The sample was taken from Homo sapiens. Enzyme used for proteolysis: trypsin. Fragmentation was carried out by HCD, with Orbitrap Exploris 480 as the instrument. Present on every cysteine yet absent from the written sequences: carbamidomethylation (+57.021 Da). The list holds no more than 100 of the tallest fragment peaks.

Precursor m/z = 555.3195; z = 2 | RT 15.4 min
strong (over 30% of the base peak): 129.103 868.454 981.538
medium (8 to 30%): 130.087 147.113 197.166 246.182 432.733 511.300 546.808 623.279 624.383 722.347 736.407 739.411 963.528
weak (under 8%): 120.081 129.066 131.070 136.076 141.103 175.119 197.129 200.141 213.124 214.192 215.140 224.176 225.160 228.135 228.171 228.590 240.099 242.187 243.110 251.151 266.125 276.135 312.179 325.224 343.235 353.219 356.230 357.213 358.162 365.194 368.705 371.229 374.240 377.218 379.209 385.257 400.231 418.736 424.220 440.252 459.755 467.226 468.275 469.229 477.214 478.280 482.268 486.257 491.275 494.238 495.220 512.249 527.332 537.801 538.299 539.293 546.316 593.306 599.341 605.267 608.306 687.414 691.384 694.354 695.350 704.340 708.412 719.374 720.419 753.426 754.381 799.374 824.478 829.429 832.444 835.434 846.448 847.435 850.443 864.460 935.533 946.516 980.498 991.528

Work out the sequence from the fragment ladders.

Precursor: m/z 555.3195; charge: 2+; neutral mass: 1108.624 Da.

y series, read from the C-terminus, beginning at water plus a proton (19.018):
y1 147.113: +128.095 = K
y2 246.182: +99.069 = V
y3 374.240: +128.058 = Q
y4 511.300: +137.060 = H
y5 624.383: +113.083 = L/I
y6 739.411: +115.028 = D
y7 868.454: +129.043 = E
y8 981.538: +113.084 = L/I
Remaining mass between the last y ion and MH+: 128.09 = K

The b series is read from the N-terminus and starts from a proton (1.007):
b2 242.187: +241.180 = tentatively K + L/I, order unknown
b3 371.229: +129.042 = E
b4 486.257: +115.028 = D
b5 599.341: +113.084 = L/I
b6 736.407: +137.066 = H
b7 864.460: +128.053 = Q
b8 963.528: +99.068 = V
Difference between MH+ less water and the last b ion: 128.09 = K

The matching sequence is KIEDLHQVK, which has a calculated mass of 1108.624 Da. Caveat: nothing in these steps tells L from I.

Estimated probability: 99%
Peak annotations:
- y1-18, 129.103
- y7, 868.454
- y8, 981.538
- y1, 147.113
- b7(2+), 432.733
- y5, 624.383
- precursor-17(2+), 546.808
- b6, 736.407
- y6, 739.411
- y4, 511.300
- y2, 246.182
- y1-17, 130.087
- b8, 963.528
- b7, 864.460
- a3, 343.235
- y7-18, 850.443
- y3, 374.240
- b7-17(2+), 424.220
- y3-17, 357.213
- internal HQ, 266.125
- b2, 242.187
- y3-18, 356.230
- b4, 486.257
- internal EDLH, 495.220
- b6(2+), 368.705
- internal LHQ, 379.209
- b2-17, 225.160
- b2-18, 224.176
- a2, 214.192
- b7-17, 847.435
- y8(2+), 491.275
- b8(2+), 482.268
- internal DLHQ, 494.238
- b6-17, 719.374
- internal LHQV, 478.280
- b3, 371.229
- b5, 599.341
- internal LH, 251.151
- precursor-18(2+), 546.316
- internal HQV, 365.194
- internal IED, 358.162
- y2-18, 228.171
- a8, 935.533
- b4-17, 469.229
- internal QV, 228.135
- internal QV-28, 200.141
- b3-18, 353.219
- b7-18, 846.448